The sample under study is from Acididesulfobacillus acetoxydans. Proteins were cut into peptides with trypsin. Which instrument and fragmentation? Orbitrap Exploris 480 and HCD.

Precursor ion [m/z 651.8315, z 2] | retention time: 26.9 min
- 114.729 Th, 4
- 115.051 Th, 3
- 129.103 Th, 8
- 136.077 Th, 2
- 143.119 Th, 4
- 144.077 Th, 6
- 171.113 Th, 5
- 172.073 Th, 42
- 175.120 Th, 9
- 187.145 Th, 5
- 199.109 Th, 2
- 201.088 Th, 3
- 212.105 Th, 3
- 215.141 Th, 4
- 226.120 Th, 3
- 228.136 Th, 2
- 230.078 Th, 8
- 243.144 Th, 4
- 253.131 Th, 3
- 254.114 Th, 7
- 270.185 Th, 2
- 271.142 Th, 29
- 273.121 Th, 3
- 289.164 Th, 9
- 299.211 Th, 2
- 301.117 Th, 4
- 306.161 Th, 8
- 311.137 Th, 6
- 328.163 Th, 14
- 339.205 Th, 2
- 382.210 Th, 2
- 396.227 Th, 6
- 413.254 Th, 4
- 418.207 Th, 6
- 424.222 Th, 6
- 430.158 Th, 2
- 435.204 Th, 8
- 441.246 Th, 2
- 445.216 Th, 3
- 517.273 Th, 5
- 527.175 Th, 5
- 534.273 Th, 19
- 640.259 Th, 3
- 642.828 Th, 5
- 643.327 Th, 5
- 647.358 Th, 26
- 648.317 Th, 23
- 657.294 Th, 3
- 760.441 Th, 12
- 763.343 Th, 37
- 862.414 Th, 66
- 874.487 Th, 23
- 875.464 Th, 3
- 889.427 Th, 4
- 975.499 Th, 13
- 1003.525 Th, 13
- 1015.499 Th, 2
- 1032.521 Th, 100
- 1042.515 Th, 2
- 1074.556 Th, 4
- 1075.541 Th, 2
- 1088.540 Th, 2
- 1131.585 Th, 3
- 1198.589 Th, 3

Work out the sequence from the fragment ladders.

For precursor m/z 651.8315 and charge 2+: neutral mass 1301.648 Da.

Start at 19.018 (water plus a proton) and follow the y series from the C-terminus:
y1 175.120: +156.102 = R
y2 289.164: +114.044 = N
y3 418.207: +129.043 = E
y4 517.273: +99.066 = V
y5 648.317: +131.044 = M
y6 763.343: +115.026 = D
y7 862.414: +99.071 = V
y8 975.499: +113.085 = L/I
y9 1032.521: +57.022 = G
y10 1131.585: +99.064 = V
Gap from the last y ion to MH+: 171.07 = a gap consistent with G + N

b-ion ladder, read starting at the N-terminus, from a single proton (1.007):
b2 172.073: +171.066 = a gap consistent with G + N
b3 271.142: +99.069 = V
b4 328.163: +57.021 = G
b5 441.246: +113.083 = L/I

Partial sequence: <171.066>VGLVDMVENR. Read L as L or I.

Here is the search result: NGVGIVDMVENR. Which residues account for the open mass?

The gap of 171.066 is NG, calculated 171.064.
Peptide mass: 1301.640 Da (calculated).

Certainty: firm
Matched peaks: 1032.521 y9 | 862.414 y7 | 172.073 b2 | 763.343 y6 | 271.142 b3 | 648.317 y5 | 328.163 b4 | 975.499 y8 | 175.120 y1 | 289.164 y2 | 254.114 b3-NH3 | 418.207 y3 | 144.077 a2 | 311.137 b4-NH3 | 424.222 b5-NH3 | 643.327 precursor-H2O^2 iso1 | 171.113 int(GI) | 642.828 precursor-H2O^2 | 517.273 y4 | 143.119 int(GI-CO) | 413.254 a5 | 243.144 a3 | 1131.585 y10 | 253.131 b3-H2O | 445.216 int(VDMV) | 270.185 int(VGI) | 1015.499 y9-NH3 | 441.246 b5
Probably mixed in: GGDAENLIVEMR, 2+, precursor 652.32. Ions: 115.051 b2 | 230.078 b3 | 301.117 b4 | 306.161 y2 | 430.158 b5 | 435.204 y3 | 534.273 y4 | 647.358 y5 | 760.441 y6 | 874.487 y7 | 1003.525 y8